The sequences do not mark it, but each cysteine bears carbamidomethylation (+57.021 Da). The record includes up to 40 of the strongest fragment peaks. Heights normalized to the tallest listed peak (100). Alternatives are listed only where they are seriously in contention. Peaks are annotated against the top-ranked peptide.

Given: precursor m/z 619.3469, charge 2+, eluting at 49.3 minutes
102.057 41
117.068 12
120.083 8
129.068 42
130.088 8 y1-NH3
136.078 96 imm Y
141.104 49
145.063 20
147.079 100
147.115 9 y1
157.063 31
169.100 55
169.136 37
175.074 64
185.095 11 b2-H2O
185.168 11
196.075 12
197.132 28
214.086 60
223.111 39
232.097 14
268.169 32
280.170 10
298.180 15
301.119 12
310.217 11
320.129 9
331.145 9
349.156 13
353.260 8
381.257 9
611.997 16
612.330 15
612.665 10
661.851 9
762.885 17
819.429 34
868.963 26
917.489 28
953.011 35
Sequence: TTDLYSPISIK
Conf.: 0.60

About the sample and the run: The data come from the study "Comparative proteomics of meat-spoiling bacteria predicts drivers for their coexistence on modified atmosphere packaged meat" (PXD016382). Conditions of this sample: material: bacterial cells; medium: meat simulation medium; time: exponential growth phase. Proteins were cut into peptides with trypsin. The peptide ions were fragmented by HCD; the mass spectrometer was Q Exactive HF-X.